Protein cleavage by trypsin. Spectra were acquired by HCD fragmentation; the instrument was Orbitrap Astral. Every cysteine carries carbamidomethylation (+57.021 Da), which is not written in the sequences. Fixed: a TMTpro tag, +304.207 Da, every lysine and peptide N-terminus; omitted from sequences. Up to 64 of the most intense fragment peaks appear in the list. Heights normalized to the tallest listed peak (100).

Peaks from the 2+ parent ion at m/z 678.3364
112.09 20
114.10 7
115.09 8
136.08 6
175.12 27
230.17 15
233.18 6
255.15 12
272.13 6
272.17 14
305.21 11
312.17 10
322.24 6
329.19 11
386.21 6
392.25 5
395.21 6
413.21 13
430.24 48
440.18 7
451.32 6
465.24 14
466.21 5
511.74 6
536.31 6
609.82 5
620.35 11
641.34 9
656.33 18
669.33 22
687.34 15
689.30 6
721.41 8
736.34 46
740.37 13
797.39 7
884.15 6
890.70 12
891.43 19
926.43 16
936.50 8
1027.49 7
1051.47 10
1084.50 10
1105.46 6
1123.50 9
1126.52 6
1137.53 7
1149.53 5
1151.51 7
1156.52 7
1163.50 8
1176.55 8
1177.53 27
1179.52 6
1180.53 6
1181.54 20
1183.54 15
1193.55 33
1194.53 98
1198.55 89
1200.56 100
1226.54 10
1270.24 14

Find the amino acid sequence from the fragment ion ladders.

For precursor m/z 678.3364 and charge 2+: neutral mass 1354.658 Da.

y series from the C-terminal end, starting value H2O + H+ (19.018):
y1 175.12: +156.10 = R
y2 272.17: +97.05 = P
y3 329.19: +57.02 = G
y4 430.24: +101.05 = T
y ion 687.34: +257.10 = possibly A + W, or C(+57.02) + P, or E + Q (order not shown)
y ion 891.43: +204.09 = possibly F + G (order not shown)
Last y ion to whole peptide (MH+): 464.24 = C(+57.02) with the terminal +304.21

b series, read from the N-terminus, beginning at a proton (1.007):
b1 465.24: +464.23 = C(+57.02) with the terminal +304.21
b3 669.33: +204.09 = possibly F + G (order not shown)
b4 740.37: +71.04 = A
b5 797.39: +57.02 = G
b6 926.43: +129.04 = E
b7 1027.49: +101.06 = T
b8 1084.50: +57.01 = G
b9 1181.54: +97.04 = P
Beyond the last b ion, up to the whole peptide (MH+, less water): 156.11 = R

These steps get as far as C[gap 204.09]AGETGPR, leaving the gaps open.

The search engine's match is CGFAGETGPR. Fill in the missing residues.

Gap 204.09 -> GF (204.090)
The whole peptide comes to 1354.662 Da, against 1354.658 measured.

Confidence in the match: almost certain, 99%
Peak annotations: 112.09: imm R-NH3, 175.12: y1, 255.15: y2-NH3, 272.17: y2, 305.21: intact tag, 312.17: y3-NH3, 329.19: y3, 413.21: y4-NH3, 430.24: y4, 465.24: b1, 641.34: a3, 669.33: b3, 687.34: y7, 740.37: b4, 797.39: b5, 891.43: y9, 926.43: b6, 1027.49: b7, 1084.50: b8, 1181.54: b9